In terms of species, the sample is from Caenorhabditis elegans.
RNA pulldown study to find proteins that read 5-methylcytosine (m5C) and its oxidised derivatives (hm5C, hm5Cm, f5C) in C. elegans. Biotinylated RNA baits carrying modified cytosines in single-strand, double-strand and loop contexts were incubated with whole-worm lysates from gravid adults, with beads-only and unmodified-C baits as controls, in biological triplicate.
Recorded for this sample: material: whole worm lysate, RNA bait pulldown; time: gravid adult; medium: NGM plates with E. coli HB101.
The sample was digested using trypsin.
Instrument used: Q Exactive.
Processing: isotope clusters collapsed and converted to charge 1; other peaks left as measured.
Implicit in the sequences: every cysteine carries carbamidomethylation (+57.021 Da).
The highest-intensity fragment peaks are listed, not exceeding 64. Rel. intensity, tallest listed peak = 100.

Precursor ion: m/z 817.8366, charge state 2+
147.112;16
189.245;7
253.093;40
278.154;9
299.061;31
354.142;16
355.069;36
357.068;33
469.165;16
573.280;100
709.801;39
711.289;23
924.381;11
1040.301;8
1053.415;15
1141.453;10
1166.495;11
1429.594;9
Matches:
1. SEHDLEVCEEEMK, probability 99%
PTMs: only the fixed ones
Formula: C65H103N17O28S2
Calculated monoisotopic mass: 1633.6600 Da
Error: -0.8 ppm
Protein match: Inositol hexakisphosphate and diphosphoinositol-pentakisphosphate kinase (F46F11.1, P91309)
Taxon: Caenorhabditis elegans
Fragment annotation: 147.112: y1, 278.154: y2, 354.142: b3, 469.165: b4, 709.801: y11 2+, 711.289: b6, 924.381: y7, 1053.415: y8, 1166.495: y9